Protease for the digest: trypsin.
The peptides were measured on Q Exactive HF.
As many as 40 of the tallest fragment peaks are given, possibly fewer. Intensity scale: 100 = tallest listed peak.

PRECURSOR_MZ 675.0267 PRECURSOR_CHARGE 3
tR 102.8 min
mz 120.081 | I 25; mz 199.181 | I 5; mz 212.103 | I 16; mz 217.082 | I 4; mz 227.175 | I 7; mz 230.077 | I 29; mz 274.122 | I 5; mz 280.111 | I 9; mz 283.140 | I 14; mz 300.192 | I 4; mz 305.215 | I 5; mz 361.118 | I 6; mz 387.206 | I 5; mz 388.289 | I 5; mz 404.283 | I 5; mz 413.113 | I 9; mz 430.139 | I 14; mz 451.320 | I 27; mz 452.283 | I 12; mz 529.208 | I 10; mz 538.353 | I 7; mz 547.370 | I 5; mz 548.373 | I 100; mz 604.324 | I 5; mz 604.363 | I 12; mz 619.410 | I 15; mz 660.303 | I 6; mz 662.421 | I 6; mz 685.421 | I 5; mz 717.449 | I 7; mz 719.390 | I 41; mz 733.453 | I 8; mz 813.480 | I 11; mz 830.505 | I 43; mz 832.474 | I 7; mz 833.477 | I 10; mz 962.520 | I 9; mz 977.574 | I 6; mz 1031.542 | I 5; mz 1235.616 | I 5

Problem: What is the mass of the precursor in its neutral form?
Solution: From (m/z − 1.00728) × 3 we get 2022.058 Da.

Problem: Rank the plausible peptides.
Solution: DNMSVILIC[+57.0215]FPNAPK[+304.2071]
Match probability: 99%

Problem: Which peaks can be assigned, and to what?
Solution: 120.081 = Imm-F, 199.181 = internal IL-CO, 212.103 = internal PN, 227.175 = internal IL, 230.077 = b2+, 274.122 = internal IC[+57.0215], 283.140 = internal PNA, 300.192 = internal SVI, 305.215 = tag ion, 361.118 = b3+, 387.206 = internal LIC[+57.0215], 430.139 = b4-H2O+, 451.320 = y1+, 529.208 = b5-H2O+, 548.373 = y2+, 619.410 = y3+, 660.303 = b6+, 733.453 = y4+, 813.480 = y5-NH3+, 830.505 = y5+, 977.574 = y6+